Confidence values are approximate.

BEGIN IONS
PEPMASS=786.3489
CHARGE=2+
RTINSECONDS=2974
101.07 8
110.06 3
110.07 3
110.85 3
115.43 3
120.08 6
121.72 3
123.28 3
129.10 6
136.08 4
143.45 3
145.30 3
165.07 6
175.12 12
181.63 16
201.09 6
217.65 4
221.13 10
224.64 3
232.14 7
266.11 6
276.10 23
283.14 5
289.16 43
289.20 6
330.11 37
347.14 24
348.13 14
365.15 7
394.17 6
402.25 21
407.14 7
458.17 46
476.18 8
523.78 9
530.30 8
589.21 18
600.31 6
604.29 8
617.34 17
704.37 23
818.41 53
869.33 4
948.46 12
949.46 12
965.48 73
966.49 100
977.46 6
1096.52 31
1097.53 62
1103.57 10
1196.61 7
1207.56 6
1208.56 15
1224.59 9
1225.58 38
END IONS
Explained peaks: y1 = 175.12, y2 = 232.14, y3 = 289.16, y4 = 402.25, y5 = 530.30, y6 = 617.34, y7 = 704.37, y8 = 818.41, y9 = 965.48, y10 = 1096.52, y11 = 1224.59, b2 = 201.09, b3 = 348.13, b4 = 476.18, y6-NH3 = 600.31, y9-NH3 = 948.46, y11-NH3 = 1207.56, b3-H2O = 330.11, b4-H2O = 458.17, b5-H2O = 589.21, M[+15.9949]Q internal = 276.10, AM[+15.9949]Q internal = 347.14, M[+15.9949]QM internal = 407.14, immonium Q = 101.07, immonium F = 120.08, y9-NH3 isotope = 949.46
Sequences that fit:
1. EAM[+15.9949]QMFNSSQIGGR (confidence 0.99)
Molecular formula: C63H102N20O23S2
Precursor mass error: -2.3 ppm
Intensity explained: 59%
Bonds covered: 12 of 13
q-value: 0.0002
Neutral mass: 1570.683 Da
Order not fixed by the main ion series: E1-A2

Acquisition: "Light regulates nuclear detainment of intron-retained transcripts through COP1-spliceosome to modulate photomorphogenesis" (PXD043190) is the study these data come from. Sample origin: Arabidopsis thaliana. Conditions of this sample: genotype: DCS3 overexpression (HA tag); treatment: immunoprecipitation bait DCS3 (HA tag). Peptides were produced with trypsin as the protease. Fragmentation was carried out by HCD, with Orbitrap Fusion as the instrument.